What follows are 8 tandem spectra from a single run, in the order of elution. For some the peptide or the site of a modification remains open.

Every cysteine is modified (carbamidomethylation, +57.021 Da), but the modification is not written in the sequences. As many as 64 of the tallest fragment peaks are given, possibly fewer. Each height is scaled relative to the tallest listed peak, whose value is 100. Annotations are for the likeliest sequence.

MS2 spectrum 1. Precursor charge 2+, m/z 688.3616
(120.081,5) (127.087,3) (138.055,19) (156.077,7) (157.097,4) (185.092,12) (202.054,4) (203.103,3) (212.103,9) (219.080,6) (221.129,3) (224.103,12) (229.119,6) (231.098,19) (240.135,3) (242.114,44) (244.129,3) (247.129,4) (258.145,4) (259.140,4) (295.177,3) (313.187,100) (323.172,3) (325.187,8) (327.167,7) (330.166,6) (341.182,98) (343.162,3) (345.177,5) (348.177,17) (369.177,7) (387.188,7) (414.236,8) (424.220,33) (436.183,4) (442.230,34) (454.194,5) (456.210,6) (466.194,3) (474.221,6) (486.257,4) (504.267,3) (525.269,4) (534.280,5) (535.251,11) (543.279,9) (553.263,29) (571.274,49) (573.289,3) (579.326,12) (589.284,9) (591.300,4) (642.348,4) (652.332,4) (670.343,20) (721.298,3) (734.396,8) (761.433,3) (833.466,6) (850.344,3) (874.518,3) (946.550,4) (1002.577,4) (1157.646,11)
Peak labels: 579.326 y10++, 1157.646 y10, 734.396 y6, 156.077 y1, 833.466 y7, 219.080 b2, 534.280 y4, 946.550 y8
Candidate: AM(+15.99)PNLVSLHLQH
Chance of being right: 70%
Other candidates: nothing close
Observed mass: 1374.709 Da

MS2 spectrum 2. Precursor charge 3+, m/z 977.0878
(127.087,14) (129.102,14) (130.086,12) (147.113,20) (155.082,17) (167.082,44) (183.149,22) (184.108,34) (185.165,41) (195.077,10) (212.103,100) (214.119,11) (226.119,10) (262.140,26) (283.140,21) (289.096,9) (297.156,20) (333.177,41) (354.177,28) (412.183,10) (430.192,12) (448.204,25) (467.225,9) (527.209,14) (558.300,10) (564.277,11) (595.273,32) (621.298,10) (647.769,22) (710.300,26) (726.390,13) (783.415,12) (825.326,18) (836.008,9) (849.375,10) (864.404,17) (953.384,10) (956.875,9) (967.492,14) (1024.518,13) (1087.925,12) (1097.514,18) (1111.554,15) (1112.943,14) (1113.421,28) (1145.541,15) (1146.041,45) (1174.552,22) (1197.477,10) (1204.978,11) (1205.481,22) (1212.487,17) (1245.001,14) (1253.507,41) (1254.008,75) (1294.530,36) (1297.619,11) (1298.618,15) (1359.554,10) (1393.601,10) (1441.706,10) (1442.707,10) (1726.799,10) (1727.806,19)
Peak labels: 1254.008 y23++ iso1, 333.177 y3, 1253.507 y23++, 185.165 a2, 595.273 y5, 1113.421 y9, 262.140 y2, 710.300 y6, 448.204 y4, 1205.481 y22++ iso1, 283.140 int. PGQ, 147.113 y1, 825.326 y7, 1212.487 y10, 129.102 y1-H2O, 1245.001 y23-NH3++, 527.209 int. PGQED, 430.192 y4-H2O, 130.086 y1-NH3, 214.119 int. GVG, 1204.978 y22++, 412.183 int. PGQE, 953.384 y8
Candidate: LVPNPGQEDADRD(-18.01)GVGDVCQDDFDADK
Chance of being right: 10%
Other candidates: LVPNPGQEDAD(-18.01)RDGVGDVCQDDFDADK [10%]; LVPNPGQED(-18.01)ADRDGVGDVCQDDFDADK [10%]; LVPNPGQEDADRDGVGD(-18.01)VCQDDFDADK [5%]
Same sequence; the site is what is uncertain.
Observed mass: 2928.242 Da

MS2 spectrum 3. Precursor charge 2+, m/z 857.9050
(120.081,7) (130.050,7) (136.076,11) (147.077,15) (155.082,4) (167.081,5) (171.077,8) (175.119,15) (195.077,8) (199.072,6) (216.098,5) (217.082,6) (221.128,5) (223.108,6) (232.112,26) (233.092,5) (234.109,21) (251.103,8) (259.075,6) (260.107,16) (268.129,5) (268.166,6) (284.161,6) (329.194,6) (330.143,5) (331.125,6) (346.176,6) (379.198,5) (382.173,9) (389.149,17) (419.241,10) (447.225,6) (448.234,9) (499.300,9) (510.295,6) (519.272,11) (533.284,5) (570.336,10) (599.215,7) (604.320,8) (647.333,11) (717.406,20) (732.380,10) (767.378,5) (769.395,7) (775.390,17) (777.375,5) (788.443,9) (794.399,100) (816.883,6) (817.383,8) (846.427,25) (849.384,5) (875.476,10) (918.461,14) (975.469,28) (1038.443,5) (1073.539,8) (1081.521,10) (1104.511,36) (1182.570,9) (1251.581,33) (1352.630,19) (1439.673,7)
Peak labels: 232.112 a2, 234.109 y2, 389.149 b3, 260.107 b2, 147.077 y1, 817.383 y8, 130.050 y1-NH3, 769.395 b7, 217.082 y2-NH3, 331.125 y3-NH3, 330.143 y3-H2O, 216.098 y2-H2O
Candidate: CVEPLGLENGNIANSQ
Chance of being right: 90%
Other candidates: nothing close
Elemental formula: C70H115N21O27S
Intensity explained: 19%
Protein: Lactadherin (MFGE8, Q08431)
Observed mass: 1713.795 Da

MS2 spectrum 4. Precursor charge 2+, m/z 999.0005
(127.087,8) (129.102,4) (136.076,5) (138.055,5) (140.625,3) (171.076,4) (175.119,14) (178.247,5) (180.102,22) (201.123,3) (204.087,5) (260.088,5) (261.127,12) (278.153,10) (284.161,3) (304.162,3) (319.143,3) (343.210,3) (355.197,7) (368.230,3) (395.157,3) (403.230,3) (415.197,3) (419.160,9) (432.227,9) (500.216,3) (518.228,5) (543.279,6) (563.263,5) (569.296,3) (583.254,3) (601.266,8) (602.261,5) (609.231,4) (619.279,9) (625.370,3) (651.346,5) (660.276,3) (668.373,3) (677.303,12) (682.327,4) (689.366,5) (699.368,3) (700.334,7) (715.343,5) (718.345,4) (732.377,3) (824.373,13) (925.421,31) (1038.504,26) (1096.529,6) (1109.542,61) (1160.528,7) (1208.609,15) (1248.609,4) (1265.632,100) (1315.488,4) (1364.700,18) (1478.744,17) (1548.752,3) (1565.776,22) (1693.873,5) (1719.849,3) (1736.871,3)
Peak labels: 1265.632 y11, 1109.542 y9, 925.421 y7, 1038.504 y8, 1565.776 y14, 1364.700 y12, 1478.744 y13, 1208.609 y10, 175.119 y1, 824.373 y6, 261.127 b2, 677.303 y5, 432.227 b3, 715.343 b6-NH3, 563.263 y4, 1248.609 y11-NH3, 1719.849 y15-NH3, 304.162 y2, 415.197 b3-NH3, 368.230 b3-CH4SO, 732.377 b6, 1736.871 y15, 668.373 b6-CH4SO, 319.143 int. M(+15.99)K(+43.01), 403.230 y3, 660.276 y5-NH3, 1548.752 y14-NH3
Candidate: IM(+15.99)K(+43.01)SNVGVALTFNCVER
Chance of being right: 90%
Other candidates: nothing close
Elemental formula: C84H141N25O27S2
Intensity explained: 67%
Protein: Cartilage intermediate layer protein 1 (CILP, O75339)
Observed mass: 1995.986 Da

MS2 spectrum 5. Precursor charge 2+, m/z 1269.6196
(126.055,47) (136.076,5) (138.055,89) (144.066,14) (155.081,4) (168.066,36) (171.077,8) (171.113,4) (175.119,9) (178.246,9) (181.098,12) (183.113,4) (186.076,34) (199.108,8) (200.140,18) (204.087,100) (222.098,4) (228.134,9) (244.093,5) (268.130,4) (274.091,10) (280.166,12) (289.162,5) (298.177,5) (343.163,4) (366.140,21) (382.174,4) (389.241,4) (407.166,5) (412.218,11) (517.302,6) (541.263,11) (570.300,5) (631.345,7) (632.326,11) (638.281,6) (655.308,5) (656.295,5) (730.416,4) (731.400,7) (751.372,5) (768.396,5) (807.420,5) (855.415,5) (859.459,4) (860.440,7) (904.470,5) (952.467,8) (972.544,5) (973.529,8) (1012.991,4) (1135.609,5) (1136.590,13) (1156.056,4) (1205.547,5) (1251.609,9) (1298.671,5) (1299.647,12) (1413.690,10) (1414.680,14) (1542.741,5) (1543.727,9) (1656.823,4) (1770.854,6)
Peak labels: 200.140 a2, 1414.680 y11, 1136.590 y9, 280.166 int. PTV-H2O, 1299.647 y10, 412.218 int. PTVN, 632.326 y5, 541.263 int. PTVNE, 1543.727 y12, 228.134 b2, 973.529 y8, 860.440 y7, 731.400 y6, 1770.854 y14, 517.302 y4, 136.076 imm. Y, 768.396 b7, 298.177 int. PTV, 751.372 b7-NH3, 655.308 int. PTVNEN, 1156.056 y19++, 343.163 int. VNE, 389.241 y3, 1656.823 y13
Candidate: NIPTVNENLEN(+0.98)YYLEVN(+0.98)QLEK
Chance of being right: 95%
Other candidates: nothing close
Elemental formula: C112H172N26O41
Intensity explained: 27%
Protein: Lumican (LUM, P51884)
Observed mass: 2537.225 Da

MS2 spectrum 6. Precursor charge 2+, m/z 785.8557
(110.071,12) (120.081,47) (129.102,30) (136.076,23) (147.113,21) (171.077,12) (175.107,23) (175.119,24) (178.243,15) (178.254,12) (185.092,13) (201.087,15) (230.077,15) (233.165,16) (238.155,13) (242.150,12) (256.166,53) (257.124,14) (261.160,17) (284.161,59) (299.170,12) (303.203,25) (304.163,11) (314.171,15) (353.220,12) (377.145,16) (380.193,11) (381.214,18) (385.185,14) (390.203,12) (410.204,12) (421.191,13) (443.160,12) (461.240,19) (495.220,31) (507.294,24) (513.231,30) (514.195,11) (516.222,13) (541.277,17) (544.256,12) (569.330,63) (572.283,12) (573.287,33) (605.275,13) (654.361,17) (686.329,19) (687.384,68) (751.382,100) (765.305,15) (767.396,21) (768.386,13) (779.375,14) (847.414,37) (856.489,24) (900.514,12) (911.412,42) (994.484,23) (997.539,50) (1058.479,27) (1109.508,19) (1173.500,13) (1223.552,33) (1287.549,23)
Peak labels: 751.382 y7, 687.384 y7-CH4SO, 284.161 b3, 256.166 a3, 120.081 imm. F, 911.412 y8, 847.414 y8-CH4SO, 1223.552 y11-CH4SO, 495.220 b5-H2O, 129.102 y1-H2O, 513.231 b5, 1058.479 y9, 303.203 y3, 507.294 y5, 994.484 y9-CH4SO, 1287.549 y11, 147.113 y1, 1109.508 y10-CH4SO, 377.145 int. NDF, 1173.500 y10, 185.092 b2, 605.275 int. PM(+15.99)GFGV, 380.193 b4-H2O
Candidate: (+27.99)-VGVNDFCPM(+15.99)GFGVK
Chance of being right: 65%
Other candidates: (+27.99)-VGVNDFCP(+15.99)MGFGVK [15%]
Same sequence; the site is what is uncertain.
Observed mass: 1569.697 Da

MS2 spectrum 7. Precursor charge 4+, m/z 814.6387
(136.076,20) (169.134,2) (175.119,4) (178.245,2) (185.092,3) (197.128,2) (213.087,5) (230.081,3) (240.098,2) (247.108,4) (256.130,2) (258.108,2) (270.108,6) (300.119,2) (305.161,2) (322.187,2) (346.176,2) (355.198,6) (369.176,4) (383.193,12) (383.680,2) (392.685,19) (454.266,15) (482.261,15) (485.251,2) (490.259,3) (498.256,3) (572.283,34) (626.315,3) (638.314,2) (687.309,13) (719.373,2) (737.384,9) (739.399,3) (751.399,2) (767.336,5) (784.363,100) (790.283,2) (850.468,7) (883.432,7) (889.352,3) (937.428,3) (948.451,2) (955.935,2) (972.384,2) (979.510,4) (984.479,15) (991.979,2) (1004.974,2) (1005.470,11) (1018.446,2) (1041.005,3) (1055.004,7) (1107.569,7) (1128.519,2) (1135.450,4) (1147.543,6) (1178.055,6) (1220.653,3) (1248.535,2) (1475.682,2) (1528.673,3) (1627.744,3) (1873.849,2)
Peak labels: 784.363 y6, 572.283 y4, 136.076 imm. Y, 392.685 y6++, 454.266 a5, 482.261 b5, 984.479 y8, 687.309 y5, 383.193 int. PDGL, 1005.470 b18++, 737.384 b8, 850.468 b9, 883.432 y7, 1055.004 b19++, 1107.569 b11, 355.198 int. GLPS, 270.108 int. PDG, 1178.055 b21-H2O++, 1147.543 y9, 213.087 int. PD, 767.336 y6-NH3, 175.119 y1, 979.510 b10, 369.176 b4, 185.092 int. PS, 1220.653 b12, 626.315 int. PSALEQ, 498.256 int. PSALE, 300.119 int. PDS, 240.098 int. EQ-H2O, 305.161 y2-NH3, 719.373 b8-H2O, 256.130 int. PSA, 197.128 b2, 948.451 b17++, 485.251 y3, 1018.446 y16++, 1475.682 y12, 258.108 int. EQ, 383.680 y6-H2O++, 169.134 a2, 322.187 y2
Candidate: VPDGLPSALEQLYMEHN(+0.98)NVYTVPDSYFR
Chance of being right: 70%
Other candidates: VPDGLPSALEQLYMEHNN(+0.98)VYTVPDSYFR [25%]
Same sequence; the site is what is uncertain.
Protein: Fibromodulin (FMOD, Q06828)
Observed mass: 3254.526 Da

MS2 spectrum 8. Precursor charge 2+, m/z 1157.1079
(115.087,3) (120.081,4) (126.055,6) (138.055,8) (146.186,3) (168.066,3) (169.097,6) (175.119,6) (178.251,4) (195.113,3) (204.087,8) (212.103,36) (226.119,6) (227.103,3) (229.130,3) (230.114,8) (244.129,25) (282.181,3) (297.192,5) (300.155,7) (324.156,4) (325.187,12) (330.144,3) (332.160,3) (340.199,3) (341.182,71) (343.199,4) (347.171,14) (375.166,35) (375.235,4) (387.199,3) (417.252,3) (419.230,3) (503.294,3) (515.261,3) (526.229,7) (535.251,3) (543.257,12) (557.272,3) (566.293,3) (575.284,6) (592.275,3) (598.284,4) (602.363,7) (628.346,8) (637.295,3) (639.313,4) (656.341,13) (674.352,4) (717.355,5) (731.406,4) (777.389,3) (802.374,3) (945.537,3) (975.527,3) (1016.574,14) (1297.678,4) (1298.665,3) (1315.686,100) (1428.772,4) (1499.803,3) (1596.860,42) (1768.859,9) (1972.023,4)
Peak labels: 1315.686 y12, 1596.860 y15, 212.103 b2-H2O, 375.166 int. PNY, 1016.574 y9, 656.341 int. PNYPAI, 543.257 int. PNYPA, 325.187 b3-H2O, 230.114 b2, 602.363 y5, 169.097 int. PA, 175.119 y1, 717.355 b6, 1428.772 y13, 343.199 b3, 1297.678 y12-H2O, 731.406 y6, 375.235 y3, 282.181 int. PAI, 945.537 y8, 332.160 int. YPA, 503.294 y4, 115.087 a1, 1298.665 y12-NH3, 1499.803 y14
Candidate: (+43.01)-VSLPNYPAIPSDATLEVQSLR
Chance of being right: 90%
Other candidates: nothing close
Elemental formula: C102H165N27O34
Intensity explained: 56%
Protein: Aggrecan core protein (ACAN, P16112)
Observed mass: 2312.201 Da

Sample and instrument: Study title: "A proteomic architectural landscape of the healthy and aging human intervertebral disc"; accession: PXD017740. This one is from Homo sapiens. Spatial proteomics of human lumbar intervertebral discs from a young and an aged cadaver, sampling 11 locations (outer and inner annulus fibrosus, nucleus pulposus and transition zone) across three disc levels to build a reference proteome and describe age-related changes. Conditions of this sample: material: intervertebral disc; extract: 4M guanidine hydrochloride extract, tryptic peptides; fraction: high pH reversed-phase fraction 2. Protease for the digest: trypsin. The mass spectrometer used was Orbitrap Fusion Lumos, with HCD as the fragmentation method.